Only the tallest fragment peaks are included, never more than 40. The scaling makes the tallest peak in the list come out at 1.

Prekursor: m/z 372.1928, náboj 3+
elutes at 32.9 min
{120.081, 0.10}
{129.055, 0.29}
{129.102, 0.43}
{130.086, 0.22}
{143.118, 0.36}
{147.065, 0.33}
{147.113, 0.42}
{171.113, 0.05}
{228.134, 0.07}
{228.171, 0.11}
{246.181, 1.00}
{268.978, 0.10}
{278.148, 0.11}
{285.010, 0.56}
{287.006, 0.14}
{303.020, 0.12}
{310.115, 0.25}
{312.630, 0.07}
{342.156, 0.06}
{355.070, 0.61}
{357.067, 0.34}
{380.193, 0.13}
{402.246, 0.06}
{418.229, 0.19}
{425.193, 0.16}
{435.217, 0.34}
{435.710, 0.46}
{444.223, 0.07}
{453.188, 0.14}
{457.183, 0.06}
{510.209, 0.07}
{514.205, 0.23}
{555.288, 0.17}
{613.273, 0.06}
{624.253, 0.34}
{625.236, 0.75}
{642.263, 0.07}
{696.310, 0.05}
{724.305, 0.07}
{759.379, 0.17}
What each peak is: 147.113 is y1 +K; 246.181 is y2 +V; 418.229 is y4 +GD; 555.288 is y5 +H; 278.148 is y5(2+); 759.379 is y7 +GF; 380.193 is y7(2+); 444.223 is y8(2+) +Q; 228.134 is b3 +GGI; 129.102 is y1-18; 130.086 is y1-17; 228.171 is y2-18; 435.217 is y8-18(2+); 435.710 is y8-17(2+); 310.115 is internal HGD; 342.156 is internal GFH; 457.183 is internal FHGD; 120.081 is imm(F)
Assignment: GGIQGFHGDVK
Confidence: secure
Modified residues: none
Theoretical neutral mass: 1113.5567 Da
Matched intensity: 46%
Cleavages seen: 6 of 10
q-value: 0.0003
Neutral mass: 1113.557 Da
Order not fixed by the main ion series: G1-I3, G5-F6, G8-D9

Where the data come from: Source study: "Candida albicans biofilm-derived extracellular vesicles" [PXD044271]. The sample was sourced from Candida albicans. Sample conditions: strain: SC5314; material: biofilm-derived extracellular vesicles; medium: RPMI 1640 with HEPES; time: 48 h biofilm growth. Digested with trypsin. Instrument = Q Exactive HF.